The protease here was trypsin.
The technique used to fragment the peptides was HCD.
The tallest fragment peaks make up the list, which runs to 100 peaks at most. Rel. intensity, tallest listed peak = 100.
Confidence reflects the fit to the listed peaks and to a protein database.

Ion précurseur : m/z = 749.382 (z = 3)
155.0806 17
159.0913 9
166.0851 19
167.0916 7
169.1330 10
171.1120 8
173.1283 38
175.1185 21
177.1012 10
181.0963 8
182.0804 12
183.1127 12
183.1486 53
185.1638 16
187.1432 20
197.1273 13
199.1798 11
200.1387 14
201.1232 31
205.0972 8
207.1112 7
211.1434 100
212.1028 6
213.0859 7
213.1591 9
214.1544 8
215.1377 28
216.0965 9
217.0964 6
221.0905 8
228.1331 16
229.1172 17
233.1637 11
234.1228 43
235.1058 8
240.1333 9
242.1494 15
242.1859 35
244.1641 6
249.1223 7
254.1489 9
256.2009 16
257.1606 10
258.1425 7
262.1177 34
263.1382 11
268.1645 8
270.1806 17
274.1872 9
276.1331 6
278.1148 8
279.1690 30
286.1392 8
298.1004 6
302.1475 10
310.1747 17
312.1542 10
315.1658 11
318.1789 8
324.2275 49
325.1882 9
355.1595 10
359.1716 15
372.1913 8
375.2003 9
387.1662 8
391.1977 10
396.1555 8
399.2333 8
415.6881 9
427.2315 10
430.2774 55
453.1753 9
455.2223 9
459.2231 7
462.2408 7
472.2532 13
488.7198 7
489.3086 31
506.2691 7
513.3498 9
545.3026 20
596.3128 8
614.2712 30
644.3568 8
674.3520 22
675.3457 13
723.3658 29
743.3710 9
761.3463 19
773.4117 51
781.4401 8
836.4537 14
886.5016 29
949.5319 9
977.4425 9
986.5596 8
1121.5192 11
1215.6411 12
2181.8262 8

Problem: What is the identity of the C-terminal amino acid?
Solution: Arginine, symbol R.

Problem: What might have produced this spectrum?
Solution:
  [Carbamidomethyl]-IVNDDFSQVADVLVEDGVVR (confidence 90%)

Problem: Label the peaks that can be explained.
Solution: y4 430.2774; y7 773.4117; a2 242.1859; b5 614.2712; y8 886.5016; y6 674.3520; y1 175.1185; y5 545.3026; b6 761.3463; b2 270.1806; internal SQV 315.1658; y2-NH3 257.1606; precursor-H2O 3+ 743.3710; y2 274.1872; internal VAD 286.1392; b1 171.1120

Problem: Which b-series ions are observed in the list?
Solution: b1, b2, b5 and b6.

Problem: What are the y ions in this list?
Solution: y1, y2, y4, y5, y6, y7 and y8.

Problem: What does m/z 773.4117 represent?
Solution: The m/z 773.4117 peak is y7, meaning the last 7 residues (VEDGVVR), charge 1+.